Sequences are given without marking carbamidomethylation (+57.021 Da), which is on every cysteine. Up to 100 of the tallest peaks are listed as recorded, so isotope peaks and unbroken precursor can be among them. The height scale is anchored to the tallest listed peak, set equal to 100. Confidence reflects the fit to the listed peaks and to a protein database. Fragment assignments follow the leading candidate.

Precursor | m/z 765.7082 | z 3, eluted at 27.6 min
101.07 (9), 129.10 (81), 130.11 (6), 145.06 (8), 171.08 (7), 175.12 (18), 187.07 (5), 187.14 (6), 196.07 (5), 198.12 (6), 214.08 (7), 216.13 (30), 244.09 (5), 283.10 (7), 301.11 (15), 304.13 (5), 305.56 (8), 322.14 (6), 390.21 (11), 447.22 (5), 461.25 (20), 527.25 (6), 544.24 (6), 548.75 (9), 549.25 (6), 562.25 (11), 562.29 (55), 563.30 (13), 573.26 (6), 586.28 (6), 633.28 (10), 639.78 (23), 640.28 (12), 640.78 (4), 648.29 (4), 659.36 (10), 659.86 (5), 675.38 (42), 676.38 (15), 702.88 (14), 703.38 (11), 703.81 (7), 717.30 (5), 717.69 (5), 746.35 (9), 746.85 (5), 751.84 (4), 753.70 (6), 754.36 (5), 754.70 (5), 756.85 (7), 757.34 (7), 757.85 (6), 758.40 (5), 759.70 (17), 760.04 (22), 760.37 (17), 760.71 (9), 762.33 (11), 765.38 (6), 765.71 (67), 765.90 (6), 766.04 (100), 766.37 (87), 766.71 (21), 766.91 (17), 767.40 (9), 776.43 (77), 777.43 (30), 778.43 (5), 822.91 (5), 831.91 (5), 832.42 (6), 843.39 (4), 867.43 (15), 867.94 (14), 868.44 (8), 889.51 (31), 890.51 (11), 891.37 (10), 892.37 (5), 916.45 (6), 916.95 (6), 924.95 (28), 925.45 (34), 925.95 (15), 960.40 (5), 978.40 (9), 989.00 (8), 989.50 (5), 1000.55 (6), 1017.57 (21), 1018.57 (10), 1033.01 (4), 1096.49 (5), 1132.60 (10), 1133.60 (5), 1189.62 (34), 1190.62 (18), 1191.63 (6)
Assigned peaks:
m/z 101.07: immonium Q
m/z 145.06: b(2)
m/z 175.12: y(1)
m/z 187.07: internal-DA
m/z 198.12: internal-SK-H2O
m/z 214.08: b(3)-H2O
m/z 216.13: internal-SK
m/z 244.09: internal-N[Deamidated]Q
m/z 301.11: b(4)-H2O
m/z 390.21: y(3)
m/z 447.22: b(5)
m/z 461.25: y(4)
m/z 544.24: b(6)-H2O
m/z 562.25: b(6)
m/z 562.29: y(5)
m/z 563.30: y(5) iso1
m/z 573.26: b(12)-H2O++
m/z 633.28: b(7)
m/z 639.78: b(13)++
m/z 640.28: b(13)++ iso1
m/z 640.78: b(13)++ iso2
m/z 659.36: y(12)++
m/z 659.86: y(12)++ iso1
m/z 675.38: y(6)
m/z 676.38: y(6) iso1
m/z 702.88: y(13)++
m/z 703.38: y(13)++ iso1
m/z 703.81: b(14)++
m/z 717.69: y(20)+++
m/z 759.70: precursor-H2O+++
m/z 760.04: precursor-H2O+++ iso1
m/z 760.37: precursor-H2O+++ iso2
m/z 760.71: precursor-H2O+++ iso3
m/z 762.33: b(8)
m/z 765.71: precursor+++
m/z 766.04: precursor+++ iso1
m/z 766.37: precursor+++ iso2
m/z 766.71: precursor+++ iso3
m/z 767.40: y(14)++
m/z 776.43: y(7)
m/z 777.43: y(7) iso1
m/z 778.43: y(7) iso2
m/z 822.91: y(15)-H2O++
m/z 831.91: y(15)++
m/z 832.42: y(15)++ iso1
m/z 867.43: y(16)++
m/z 867.94: y(16)++ iso1
m/z 868.44: y(16)++ iso2
m/z 889.51: y(8)
m/z 890.51: y(8) iso1
m/z 891.37: b(9)
m/z 892.37: b(9) iso1
m/z 924.95: y(17)++
m/z 925.45: y(17)++ iso1
m/z 925.95: y(17)++ iso2
m/z 960.40: b(10)-H2O
m/z 978.40: b(10)
m/z 989.00: y(18)++
m/z 989.50: y(18)++ iso1
m/z 1000.55: y(9)-NH3
m/z 1017.57: y(9)
m/z 1018.57: y(9) iso1
m/z 1132.60: y(10)
m/z 1133.60: y(10) iso1
m/z 1189.62: y(11)
m/z 1190.62: y(11) iso1
m/z 1191.63: y(11) iso2
Putative peptide: GSSSKDAEESKGN[Deamidated]QLTLTASQR
Assignment confidence: 99%
Calculated monoisotopic mass: 2294.0986 Da | Bond coverage: 18 of 21 | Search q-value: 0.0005 | From protein: Matrix extracellular phosphoglycoprotein (Mepe, Q8K4L6) | Protein positions: 338-359 | Protein's organism: Mus musculus | Neutral mass: 2294.103 Da

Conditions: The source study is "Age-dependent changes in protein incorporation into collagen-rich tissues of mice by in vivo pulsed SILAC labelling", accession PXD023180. The sample under study is from Mus musculus. Sample conditions: treatment: pulsed SILAC heavy lysine diet. The sample was digested using trypsin. Fragmentation by HCD.